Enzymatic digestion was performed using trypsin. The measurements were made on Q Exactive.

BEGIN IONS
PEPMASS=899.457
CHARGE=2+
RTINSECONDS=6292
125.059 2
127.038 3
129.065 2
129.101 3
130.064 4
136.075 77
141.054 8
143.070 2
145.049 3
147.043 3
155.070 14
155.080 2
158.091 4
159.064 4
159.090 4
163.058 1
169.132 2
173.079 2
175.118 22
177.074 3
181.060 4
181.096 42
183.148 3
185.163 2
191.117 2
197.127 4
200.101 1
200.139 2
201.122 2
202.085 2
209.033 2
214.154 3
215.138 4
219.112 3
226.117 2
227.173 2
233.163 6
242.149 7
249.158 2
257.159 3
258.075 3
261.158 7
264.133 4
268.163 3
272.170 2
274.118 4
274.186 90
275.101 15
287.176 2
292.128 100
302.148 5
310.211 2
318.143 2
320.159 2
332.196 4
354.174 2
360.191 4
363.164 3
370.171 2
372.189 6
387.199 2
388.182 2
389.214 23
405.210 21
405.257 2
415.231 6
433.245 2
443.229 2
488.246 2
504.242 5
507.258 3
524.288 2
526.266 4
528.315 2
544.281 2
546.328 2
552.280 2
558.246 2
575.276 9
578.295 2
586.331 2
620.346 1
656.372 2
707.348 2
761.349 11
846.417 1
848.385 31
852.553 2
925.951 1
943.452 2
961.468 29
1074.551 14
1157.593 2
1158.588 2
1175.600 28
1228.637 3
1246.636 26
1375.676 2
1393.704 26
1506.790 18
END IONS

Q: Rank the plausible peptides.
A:
#1 YQLFATLLSWADDVR (0.99)

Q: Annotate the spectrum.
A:
292.128,b2
274.186,y2
136.075,immonium Y
848.385,y7
961.468,y8
1175.600,y10
1393.704,y12
1246.636,y11
389.214,y3
175.118,y1
405.210,b3
1506.790,y13
275.101,b2-NH3
1074.551,y9
761.349,y6
575.276,y5
261.158,LF internal
242.149,QL internal
233.163,LF-CO internal
372.189,y3-NH3
504.242,y4
302.148,FAT-H2O internal
159.090,immonium W
215.138,TL internal
332.196,LFA internal
274.118,b2-H2O
264.133,a2
158.091,y1-NH3
197.127,TL-H2O internal
257.159,y2-NH3
1228.637,y11-H2O
219.112,FA internal
214.154,QL-CO internal
320.159,FAT internal
388.182,b3-NH3
387.199,b3-H2O
433.245,LFAT internal
227.173,LL internal
201.122,LS internal
1158.588,y10-H2O M+1
1157.593,y10-H2O
552.280,b4
943.452,y8-H2O
191.117,FA-CO internal
558.246,y5-NH3

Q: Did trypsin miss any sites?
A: None.

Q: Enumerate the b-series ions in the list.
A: b2, b3 and b4.